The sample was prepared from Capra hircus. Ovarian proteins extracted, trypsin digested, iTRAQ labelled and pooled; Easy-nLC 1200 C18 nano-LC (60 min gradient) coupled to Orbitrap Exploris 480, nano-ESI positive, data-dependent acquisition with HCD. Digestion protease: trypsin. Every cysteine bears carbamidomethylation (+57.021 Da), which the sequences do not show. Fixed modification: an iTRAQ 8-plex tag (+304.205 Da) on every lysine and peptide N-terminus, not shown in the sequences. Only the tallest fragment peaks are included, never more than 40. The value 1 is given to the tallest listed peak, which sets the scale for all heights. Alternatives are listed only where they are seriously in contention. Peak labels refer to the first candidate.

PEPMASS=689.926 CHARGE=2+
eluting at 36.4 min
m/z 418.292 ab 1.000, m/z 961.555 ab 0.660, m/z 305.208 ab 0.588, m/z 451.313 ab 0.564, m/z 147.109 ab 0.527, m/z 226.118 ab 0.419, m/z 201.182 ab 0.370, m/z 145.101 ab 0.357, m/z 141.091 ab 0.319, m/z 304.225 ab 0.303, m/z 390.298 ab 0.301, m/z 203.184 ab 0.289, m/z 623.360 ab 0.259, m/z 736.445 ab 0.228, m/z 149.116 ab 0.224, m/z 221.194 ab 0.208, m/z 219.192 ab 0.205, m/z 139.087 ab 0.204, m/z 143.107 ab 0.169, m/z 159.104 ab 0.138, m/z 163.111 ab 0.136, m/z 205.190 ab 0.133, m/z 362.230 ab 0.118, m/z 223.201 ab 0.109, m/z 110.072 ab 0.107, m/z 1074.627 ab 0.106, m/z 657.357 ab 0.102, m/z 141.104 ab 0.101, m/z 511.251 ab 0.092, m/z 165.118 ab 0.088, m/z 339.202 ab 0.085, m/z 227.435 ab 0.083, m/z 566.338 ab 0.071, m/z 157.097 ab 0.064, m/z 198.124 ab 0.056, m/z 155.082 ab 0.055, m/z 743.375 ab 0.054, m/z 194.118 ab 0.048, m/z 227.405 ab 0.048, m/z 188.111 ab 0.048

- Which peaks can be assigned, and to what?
  cleaved tag 305.208, a1 390.298, b1 418.292, y1 451.313, y2 566.338, y3 623.360, y4 736.445, y6 961.555

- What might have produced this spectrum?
  IPQIGDK - strong, 95%

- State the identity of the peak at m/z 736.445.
  m/z 736.445 is identified as y4, representing the last 4 residues (IGDK), charge 1+.